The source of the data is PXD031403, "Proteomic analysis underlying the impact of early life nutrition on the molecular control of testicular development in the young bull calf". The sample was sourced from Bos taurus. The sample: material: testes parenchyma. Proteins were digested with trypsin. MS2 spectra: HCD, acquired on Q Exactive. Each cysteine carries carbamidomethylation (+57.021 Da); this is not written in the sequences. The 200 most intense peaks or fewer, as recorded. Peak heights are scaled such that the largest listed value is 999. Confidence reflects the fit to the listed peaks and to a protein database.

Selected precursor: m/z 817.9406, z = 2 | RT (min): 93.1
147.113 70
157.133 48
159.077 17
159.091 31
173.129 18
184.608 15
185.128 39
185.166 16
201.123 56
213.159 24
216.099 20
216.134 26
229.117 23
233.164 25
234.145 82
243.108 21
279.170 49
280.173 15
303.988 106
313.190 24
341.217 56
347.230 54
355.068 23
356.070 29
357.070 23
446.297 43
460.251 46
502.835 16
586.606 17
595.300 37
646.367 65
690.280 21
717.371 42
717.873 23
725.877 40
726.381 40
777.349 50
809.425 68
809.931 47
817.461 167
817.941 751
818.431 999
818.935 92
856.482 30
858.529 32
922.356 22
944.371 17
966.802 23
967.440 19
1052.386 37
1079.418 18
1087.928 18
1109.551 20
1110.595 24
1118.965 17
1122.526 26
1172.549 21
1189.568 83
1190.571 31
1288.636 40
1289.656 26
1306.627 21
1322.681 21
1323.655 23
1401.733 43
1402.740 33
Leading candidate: AIQNVNDGILEVLSK plus a sodium ion in place of a proton (+21.982 Da), site not determined
Conf.: probable, 90%
Precursor neutral mass: 1633.867 Da
Annotated peaks: y1 147.113, y2 234.145, y3 347.230, y4 446.297, y8 858.529, y12 1322.681, y13(2+) 725.877, b2 185.128, b3 313.190, b7 777.349, b13 1401.733, y2-H2O 216.134, y13-NH3(2+) 717.371, b11-NH3 1172.549, a2 157.133, prec-NH3(2+) 809.425, prec(2+) 817.941, int LS-CO 173.129, int VL-CO 185.166, int LS 201.123, int VL 213.159, int EV 229.117, int QN 243.108, y13-NH3(2+) iso1 717.873, y13(2+) iso1 726.381, prec-NH3(2+) iso1 809.931, b13 iso1 1402.740